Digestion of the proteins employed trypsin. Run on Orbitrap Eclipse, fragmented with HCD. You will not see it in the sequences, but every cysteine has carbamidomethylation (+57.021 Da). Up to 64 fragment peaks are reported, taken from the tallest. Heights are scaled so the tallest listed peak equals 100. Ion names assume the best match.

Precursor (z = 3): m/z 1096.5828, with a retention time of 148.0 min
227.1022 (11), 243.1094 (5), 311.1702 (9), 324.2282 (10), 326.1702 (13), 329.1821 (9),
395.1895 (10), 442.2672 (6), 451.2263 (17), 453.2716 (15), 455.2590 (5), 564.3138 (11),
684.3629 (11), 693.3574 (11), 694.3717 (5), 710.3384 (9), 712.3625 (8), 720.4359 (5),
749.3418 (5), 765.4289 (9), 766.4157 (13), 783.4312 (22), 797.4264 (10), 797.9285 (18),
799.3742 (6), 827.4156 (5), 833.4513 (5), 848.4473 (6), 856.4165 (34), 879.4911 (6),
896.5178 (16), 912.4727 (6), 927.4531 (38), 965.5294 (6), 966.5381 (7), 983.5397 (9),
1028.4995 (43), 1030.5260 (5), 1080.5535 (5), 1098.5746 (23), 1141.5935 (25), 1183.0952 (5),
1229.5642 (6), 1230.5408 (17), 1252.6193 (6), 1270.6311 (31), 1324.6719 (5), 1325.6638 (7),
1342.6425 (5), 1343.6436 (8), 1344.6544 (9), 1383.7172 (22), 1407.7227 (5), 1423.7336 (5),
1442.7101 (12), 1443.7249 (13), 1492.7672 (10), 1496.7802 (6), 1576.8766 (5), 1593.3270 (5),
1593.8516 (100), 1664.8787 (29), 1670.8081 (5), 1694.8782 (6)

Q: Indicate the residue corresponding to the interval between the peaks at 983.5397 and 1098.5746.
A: The residue mass of aspartate (D) is 115.0269, which matches the gap of 115.0349.

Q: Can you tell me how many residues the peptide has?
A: 30 residues in total.

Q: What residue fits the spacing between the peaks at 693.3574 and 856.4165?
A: With a residue mass of 163.0633, tyrosine (Y) matches the gap of 163.0591.

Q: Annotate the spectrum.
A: 227.1022: internal PE, 243.1094: internal NQ, 311.1702: b4-H2O, 324.2282: internal PLL, 326.1702: internal PEV, 329.1821: b4, 442.2672: b5, 451.2263: y3, 453.2716: internal PLLE, 455.2590: internal VINQ, 564.3138: y4, 684.3629: b7, 693.3574: y5, 765.4289: b8-H2O, 766.4157: b8-NH3, 783.4312: b8, 797.4264: y13++, 797.9285: y13++ M+1, 856.4165: y6, 879.4911: b9-NH3, 896.5178: b9, 927.4531: y7, 965.5294: b10-H2O, 966.5381: b10-NH3, 983.5397: b10, 1028.4995: y8, 1080.5535: b11-H2O, 1098.5746: b11, 1141.5935: y9, 1252.6193: y10-H2O, 1270.6311: y10, 1324.6719: b13, 1325.6638: b13 M+1, 1383.7172: y11, 1423.7336: b14, 1492.7672: b15-H2O, 1496.7802: y12, 1593.8516: y13, 1664.8787: y14, 1694.8782: b17

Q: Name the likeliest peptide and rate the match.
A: AASVINQVLSDPEVSIAPLLELTAYEIFER (confidence 0.99)

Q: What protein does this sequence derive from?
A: NOC4 like (Noc4l, A0A8C2QD60), residues 452 to 481 (other genes whose proteins hold it: 1).

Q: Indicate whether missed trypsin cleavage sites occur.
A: It has none.